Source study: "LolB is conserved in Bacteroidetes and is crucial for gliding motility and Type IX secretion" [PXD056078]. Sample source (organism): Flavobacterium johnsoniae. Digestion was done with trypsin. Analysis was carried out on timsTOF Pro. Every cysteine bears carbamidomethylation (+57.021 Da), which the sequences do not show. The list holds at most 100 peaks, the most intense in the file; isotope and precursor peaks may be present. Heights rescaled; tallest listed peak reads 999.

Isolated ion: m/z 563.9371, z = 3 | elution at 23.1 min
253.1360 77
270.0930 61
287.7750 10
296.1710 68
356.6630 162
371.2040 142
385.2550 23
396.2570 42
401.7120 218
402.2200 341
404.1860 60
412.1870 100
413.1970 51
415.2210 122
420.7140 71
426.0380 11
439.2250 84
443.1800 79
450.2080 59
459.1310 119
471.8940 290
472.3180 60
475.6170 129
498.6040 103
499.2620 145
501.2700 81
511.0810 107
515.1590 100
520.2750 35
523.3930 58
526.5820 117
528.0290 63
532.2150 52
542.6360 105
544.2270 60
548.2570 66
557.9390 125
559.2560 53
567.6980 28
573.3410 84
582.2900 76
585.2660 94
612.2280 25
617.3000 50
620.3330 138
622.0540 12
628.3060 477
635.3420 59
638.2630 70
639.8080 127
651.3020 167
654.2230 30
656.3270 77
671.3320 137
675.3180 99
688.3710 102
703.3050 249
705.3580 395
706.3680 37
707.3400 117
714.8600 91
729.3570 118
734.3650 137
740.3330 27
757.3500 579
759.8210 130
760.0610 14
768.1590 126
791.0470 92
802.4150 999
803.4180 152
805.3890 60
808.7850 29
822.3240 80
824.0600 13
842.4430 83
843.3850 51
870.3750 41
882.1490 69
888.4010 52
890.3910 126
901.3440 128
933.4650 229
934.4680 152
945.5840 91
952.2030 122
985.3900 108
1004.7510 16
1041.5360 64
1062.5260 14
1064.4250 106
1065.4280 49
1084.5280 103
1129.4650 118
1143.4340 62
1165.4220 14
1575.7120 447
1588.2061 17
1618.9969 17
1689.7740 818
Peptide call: KANGQEEMPANEMLK (confidence 99%)
Mods: none | Elemental formula: C69H116N20O25S2 | Monoisotopic mass: 1688.7862 Da | Precursor error: +1.9 ppm | Backbone bonds with an ion: 7 of 14 | Residues whose order the peaks leave open: K1-G4, A10-N11, E12-K15
Peak labels: y4 520.2750; y6 705.3580; y7 802.4150; y7++ 401.7120; y8 933.4650; b4 371.2040; b5 499.2620; b6 628.3060; b7 757.3500; b8 888.4010; y5-NH3 617.3000; y11-H2O++ 651.3020; b3-H2O 296.1710; b7-NH3 740.3330; b8-H2O 870.3750; a7 729.3570; precursor-H2O+++ 557.9390; PANE internal 412.1870; y7 isotope 803.4180; y8 isotope 934.4680